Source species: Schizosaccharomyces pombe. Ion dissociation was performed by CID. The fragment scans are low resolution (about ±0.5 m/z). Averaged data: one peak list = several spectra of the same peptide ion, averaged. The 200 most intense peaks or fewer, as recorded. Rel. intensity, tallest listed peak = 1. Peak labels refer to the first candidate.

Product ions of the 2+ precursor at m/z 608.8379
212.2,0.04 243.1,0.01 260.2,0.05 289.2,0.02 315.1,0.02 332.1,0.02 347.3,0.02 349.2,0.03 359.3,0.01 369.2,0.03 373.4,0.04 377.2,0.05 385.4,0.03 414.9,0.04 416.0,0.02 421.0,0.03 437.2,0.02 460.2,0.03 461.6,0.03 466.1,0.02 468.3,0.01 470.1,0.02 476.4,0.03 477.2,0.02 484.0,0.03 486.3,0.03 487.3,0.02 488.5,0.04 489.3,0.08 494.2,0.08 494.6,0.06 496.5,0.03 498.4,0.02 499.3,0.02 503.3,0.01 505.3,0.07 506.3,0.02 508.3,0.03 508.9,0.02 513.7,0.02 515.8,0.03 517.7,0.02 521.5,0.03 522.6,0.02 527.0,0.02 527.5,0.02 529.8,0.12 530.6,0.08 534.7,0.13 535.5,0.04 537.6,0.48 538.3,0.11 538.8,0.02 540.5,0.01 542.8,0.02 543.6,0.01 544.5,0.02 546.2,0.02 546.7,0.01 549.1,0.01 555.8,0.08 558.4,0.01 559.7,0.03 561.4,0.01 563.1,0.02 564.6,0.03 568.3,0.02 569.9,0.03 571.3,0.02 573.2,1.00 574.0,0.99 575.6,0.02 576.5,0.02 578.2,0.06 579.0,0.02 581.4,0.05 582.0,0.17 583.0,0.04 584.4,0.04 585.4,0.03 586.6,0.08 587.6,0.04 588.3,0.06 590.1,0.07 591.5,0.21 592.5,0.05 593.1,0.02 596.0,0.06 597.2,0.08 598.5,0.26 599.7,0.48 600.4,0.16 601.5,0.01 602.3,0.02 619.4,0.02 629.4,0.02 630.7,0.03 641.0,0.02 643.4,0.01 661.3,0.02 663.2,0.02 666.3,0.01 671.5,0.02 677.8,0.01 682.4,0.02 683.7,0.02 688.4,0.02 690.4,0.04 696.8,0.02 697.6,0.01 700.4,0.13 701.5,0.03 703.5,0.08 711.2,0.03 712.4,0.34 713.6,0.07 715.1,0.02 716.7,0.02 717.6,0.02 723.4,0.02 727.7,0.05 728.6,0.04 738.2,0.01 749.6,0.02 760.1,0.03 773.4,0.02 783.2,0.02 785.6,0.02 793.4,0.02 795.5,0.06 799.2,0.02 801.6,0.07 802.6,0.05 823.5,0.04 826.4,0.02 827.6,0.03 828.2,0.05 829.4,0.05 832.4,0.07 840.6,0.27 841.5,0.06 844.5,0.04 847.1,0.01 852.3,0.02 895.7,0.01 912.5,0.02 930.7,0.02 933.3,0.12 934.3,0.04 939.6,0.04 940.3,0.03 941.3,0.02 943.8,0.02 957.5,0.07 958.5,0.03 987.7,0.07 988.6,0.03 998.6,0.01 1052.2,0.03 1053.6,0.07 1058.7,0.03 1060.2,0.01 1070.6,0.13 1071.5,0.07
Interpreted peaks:
y2	260.2
y3	373.4
y5	598.5
y6	712.4
y7	840.6
y8	987.7
y8++	494.2
y9	1058.7
y9++	529.8
y10++	573.2
b4	377.2
b5	505.3
b8	844.5
b9	957.5
b10	1070.6
b3-H2O	212.2
b6-NH3	602.3
b9-H2O	939.6
b10-NH3	1053.6
a4	349.2
precursor-H2O++	599.7
b5 iso1	506.3
y6 iso1	713.6
y7 iso1	841.5
b9 iso1	958.5
y8 iso1	988.6
b10 iso1	1071.5
Best match: ASAFQNPQLLK [almost certain, 99%]
Matched intensity: 37%
Backbone bonds with an ion: 9 of 10
Taxon: Schizosaccharomyces pombe
Order not fixed by the main ion series: P7-Q8